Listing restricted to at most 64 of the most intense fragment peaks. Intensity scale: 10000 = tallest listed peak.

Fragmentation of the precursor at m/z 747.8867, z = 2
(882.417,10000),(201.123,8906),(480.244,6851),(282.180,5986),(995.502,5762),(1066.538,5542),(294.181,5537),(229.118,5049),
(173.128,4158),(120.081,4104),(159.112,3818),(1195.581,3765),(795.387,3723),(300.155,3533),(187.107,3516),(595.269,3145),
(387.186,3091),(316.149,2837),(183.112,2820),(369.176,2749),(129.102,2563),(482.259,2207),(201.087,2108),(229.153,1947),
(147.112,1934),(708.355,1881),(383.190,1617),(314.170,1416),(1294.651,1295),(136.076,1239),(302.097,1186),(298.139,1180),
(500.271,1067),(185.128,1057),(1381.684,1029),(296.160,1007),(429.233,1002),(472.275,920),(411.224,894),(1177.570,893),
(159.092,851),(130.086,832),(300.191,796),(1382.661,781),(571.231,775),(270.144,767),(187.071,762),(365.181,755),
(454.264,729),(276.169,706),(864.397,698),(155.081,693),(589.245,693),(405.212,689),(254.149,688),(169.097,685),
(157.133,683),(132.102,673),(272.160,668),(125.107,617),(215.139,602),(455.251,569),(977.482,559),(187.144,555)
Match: LSVEALSSLDGEFK
Assignment confidence: 0.99
Formula: C66H107N15O24
Calculated mass: 1493.7613 Da
Error: -1.7 ppm
Explained intensity: 88%
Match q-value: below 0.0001
Protein's organism: Danio rerio
Measured neutral mass: 1493.759 Da
Annotated peaks: 120.081 (imm. F) | 129.102 (y_1-H2O) | 130.086 (y_1-NH3) | 147.112 (y_1) | 157.133 (internal-AL-CO) | 159.112 (internal-SV-CO) | 169.097 (internal-SV-H2O) | 173.128 (a_2) | 183.112 (b_2-H2O) | 185.128 (internal-AL) | 187.071 (internal-GE) | 187.107 (internal-SV) | 201.087 (internal-EA) | 201.123 (b_2) | 229.118 (internal-VE) | 254.149 (internal-ALS-H2O) | 272.160 (internal-ALS) | 276.169 (y_2-H2O) | 282.180 (b_3-H2O) | 294.181 (y_2) | 296.160 (internal-EAL-H2O) | 298.139 (internal-SVE-H2O) | 300.155 (internal-VEA) | 300.191 (b_3) | 302.097 (internal-DGE) | 314.170 (internal-EAL) | 316.149 (internal-SVE) | 387.186 (internal-SVEA) | 405.212 (y_3-H2O) | 411.224 (b_4-H2O) | 429.233 (b_4) | 472.275 (a_5) | 480.244 (y_4) | 482.259 (b_5-H2O) | 500.271 (b_5) | 595.269 (y_5) | 708.355 (y_6) | 795.387 (y_7) | 882.417 (y_8) | 977.482 (y_9-H2O) | 995.502 (y_9) | 1066.538 (y_10) | 1177.570 (y_11-H2O) | 1195.581 (y_11) | 1294.651 (y_12) | 1381.684 (y_13)

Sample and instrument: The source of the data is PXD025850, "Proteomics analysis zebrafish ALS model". The sample derives from Danio rerio. Conditions of this sample: material: whole larvae; time: 6 days post fertilization. Digestion was done with trypsin. Measured on Q Exactive.